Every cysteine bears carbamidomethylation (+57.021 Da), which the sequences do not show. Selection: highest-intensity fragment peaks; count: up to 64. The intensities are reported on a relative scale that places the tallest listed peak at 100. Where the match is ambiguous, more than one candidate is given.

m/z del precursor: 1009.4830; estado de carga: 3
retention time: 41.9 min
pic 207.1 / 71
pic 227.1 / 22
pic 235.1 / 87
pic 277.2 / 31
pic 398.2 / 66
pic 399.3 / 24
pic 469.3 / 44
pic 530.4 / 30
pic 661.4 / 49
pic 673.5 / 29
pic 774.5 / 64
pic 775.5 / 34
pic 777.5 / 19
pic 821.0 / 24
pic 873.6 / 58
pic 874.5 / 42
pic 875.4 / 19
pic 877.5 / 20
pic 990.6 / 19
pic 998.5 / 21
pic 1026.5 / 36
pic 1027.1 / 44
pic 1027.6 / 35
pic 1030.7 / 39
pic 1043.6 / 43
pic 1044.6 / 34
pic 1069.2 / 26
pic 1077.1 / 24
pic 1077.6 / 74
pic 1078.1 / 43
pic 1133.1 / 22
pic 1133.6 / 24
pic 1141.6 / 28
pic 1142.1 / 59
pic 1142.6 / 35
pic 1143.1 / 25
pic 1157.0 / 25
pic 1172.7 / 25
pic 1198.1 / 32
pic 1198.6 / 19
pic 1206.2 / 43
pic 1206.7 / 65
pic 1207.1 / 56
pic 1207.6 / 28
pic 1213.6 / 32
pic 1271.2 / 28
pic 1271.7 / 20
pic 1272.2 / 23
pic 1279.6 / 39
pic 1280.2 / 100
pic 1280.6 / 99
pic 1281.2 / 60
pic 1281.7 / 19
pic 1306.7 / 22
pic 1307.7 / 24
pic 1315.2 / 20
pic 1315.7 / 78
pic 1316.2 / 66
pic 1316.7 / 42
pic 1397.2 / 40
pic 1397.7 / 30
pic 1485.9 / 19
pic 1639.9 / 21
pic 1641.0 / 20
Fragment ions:
  530.4 y4
  661.4 y5
  774.5 y6
  873.6 y7
  1043.6 y9
  1172.7 y10
  1639.9 y14
  1026.5 y18(2+)
  1077.1 y19(2+)
  1141.6 y20(2+)
  1206.2 y21(2+)
  1279.6 y22(2+)
  1315.2 y23(2+)
  235.1 b2
  398.2 b3
  469.3 b4
  1397.7 y12-H2O
  207.1 a2
  775.5 y6 iso1
  874.5 y7 iso1
  1044.6 y9 iso1
  1641.0 y14 iso1
ID: AYYAFEETGNQLSHDQEGLVLMNQIR
How sure: near certain
Other candidates: nothing close
Chemical formula: C132H200N36O44S; Bond coverage: 14 of 25; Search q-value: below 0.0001; Taxon: Nitrosopumilus maritimus; Measured neutral mass: 3025.427 Da; Order not fixed by the main ion series: A1-Y2, G9-L12, S13-Q16, G18-L19, N23-R26

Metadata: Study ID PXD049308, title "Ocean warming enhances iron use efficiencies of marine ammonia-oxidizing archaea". The origin of the sample is Nitrosopumilus maritimus SCM1. Sample conditions: strain: SCM1; material: whole cells; medium: trace metal clean medium with 1 mM ammonia. Enzyme: trypsin. Spectra from Orbitrap Fusion. MS2 resolution: low (0.5 m/z tolerance).